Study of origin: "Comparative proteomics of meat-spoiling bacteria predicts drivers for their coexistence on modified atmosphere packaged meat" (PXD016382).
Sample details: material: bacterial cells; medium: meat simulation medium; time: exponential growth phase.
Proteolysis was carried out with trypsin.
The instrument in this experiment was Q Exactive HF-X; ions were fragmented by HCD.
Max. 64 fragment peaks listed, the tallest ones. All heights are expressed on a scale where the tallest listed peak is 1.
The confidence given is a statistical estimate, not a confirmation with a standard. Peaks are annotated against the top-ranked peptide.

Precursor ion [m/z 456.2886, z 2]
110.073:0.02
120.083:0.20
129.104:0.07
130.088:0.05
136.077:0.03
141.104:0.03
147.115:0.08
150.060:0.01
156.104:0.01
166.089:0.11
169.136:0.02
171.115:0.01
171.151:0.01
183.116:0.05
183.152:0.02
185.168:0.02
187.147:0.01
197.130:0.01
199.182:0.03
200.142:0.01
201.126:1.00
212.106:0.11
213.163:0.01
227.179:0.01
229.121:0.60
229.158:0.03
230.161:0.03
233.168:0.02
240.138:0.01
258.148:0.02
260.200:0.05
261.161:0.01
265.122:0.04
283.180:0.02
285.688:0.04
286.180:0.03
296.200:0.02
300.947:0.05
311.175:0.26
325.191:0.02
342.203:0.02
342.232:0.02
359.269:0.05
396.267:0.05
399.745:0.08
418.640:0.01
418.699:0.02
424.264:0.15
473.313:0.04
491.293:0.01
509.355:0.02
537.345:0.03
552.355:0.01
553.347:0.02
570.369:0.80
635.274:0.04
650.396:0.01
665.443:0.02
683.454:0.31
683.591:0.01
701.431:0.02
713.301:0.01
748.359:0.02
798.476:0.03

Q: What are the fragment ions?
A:
m/z 129.104: y1-H2O
m/z 130.088: y1-NH3
m/z 147.115: y1
m/z 185.168: internal VL-CO
m/z 199.182: internal LL-CO
m/z 201.126: a2
m/z 212.106: internal PN
m/z 213.163: internal VL
m/z 227.179: internal LL
m/z 229.121: b2
m/z 260.200: y2
m/z 285.688: y5++
m/z 311.175: internal PNV
m/z 325.191: internal LPN
m/z 342.203: b3
m/z 342.232: y6++
m/z 359.269: y3
m/z 424.264: internal LPNV
m/z 473.313: y4
m/z 553.347: y5-NH3
m/z 570.369: y5
m/z 683.454: y6

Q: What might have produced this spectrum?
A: DLLPNVLK [almost certain]

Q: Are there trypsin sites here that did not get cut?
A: There are none.